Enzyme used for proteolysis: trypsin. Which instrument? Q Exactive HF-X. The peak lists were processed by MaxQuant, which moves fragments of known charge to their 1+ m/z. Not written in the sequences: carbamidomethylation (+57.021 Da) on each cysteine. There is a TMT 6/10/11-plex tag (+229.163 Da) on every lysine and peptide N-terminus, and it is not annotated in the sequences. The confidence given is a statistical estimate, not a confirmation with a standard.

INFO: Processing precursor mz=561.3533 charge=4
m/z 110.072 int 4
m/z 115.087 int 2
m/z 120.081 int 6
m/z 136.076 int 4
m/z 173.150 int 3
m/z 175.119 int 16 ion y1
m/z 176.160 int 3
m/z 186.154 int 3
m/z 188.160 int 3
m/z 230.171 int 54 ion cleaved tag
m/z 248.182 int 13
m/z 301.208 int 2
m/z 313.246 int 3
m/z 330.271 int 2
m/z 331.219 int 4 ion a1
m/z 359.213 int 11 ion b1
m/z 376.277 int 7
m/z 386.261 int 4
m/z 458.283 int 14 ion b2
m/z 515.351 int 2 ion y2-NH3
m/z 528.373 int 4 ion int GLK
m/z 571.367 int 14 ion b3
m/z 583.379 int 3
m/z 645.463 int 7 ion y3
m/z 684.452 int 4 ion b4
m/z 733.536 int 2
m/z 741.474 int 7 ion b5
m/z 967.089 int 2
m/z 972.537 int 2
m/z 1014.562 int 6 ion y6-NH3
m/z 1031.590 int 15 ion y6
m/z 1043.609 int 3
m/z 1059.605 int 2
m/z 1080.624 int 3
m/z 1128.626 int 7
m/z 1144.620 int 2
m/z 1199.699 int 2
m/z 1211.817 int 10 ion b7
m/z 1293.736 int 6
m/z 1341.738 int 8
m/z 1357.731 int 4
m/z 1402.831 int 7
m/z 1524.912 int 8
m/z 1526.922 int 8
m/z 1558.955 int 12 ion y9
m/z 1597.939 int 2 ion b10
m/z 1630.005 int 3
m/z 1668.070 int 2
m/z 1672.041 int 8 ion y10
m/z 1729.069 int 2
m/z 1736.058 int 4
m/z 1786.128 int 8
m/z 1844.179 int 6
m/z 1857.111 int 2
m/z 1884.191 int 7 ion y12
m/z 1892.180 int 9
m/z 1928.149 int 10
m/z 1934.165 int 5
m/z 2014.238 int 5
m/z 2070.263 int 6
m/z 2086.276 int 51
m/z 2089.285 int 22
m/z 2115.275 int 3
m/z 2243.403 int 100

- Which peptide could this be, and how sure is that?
  1. EVLLGLKPCEIKR - 99%